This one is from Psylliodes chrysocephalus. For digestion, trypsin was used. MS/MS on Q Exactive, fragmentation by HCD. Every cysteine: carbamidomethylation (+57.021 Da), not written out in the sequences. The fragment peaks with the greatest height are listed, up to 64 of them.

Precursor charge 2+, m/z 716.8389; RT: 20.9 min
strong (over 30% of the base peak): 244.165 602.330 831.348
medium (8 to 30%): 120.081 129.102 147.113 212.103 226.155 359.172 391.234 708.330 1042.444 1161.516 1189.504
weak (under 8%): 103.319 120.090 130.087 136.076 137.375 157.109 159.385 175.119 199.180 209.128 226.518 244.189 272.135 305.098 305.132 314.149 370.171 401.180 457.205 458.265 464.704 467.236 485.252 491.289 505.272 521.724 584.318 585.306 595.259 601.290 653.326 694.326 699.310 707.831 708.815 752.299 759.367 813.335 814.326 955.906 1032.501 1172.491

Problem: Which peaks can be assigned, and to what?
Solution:
- y1 +K, 147.113
- y2 +P, 244.165
- y3 +F, 391.234
- y4 +N, 505.272
- y5 +P, 602.330
- y9, 1032.501
- b2 +RD, 272.135
- b3 +E, 401.180
- b5 +TV, 601.290
- b7 +DD, 831.348
- b8++ +P, 464.704
- b9 +N, 1042.444
- b9++, 521.724
- b10 +F, 1189.504
- b10++, 595.259
- y1-H2O, 129.102
- y1-NH3, 130.087
- y2-H2O, 226.155
- y5-NH3, 585.306
- b7-H2O, 813.335
- b7-NH3, 814.326
- b10-NH3, 1172.491
- a10, 1161.516
- precursor-H2O++, 707.831
- precursor-NH3++, 708.330
- internal PN, 212.103
- internal PNF, 359.172
- immonium F, 120.081

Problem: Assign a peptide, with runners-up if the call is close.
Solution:
1. RDETVDDPNFPK	99%

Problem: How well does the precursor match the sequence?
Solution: The error is +0.2 ppm relative to the theoretical m/z of 716.8388.

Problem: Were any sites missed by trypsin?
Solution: The chain stayed uncut after R1, which makes 1.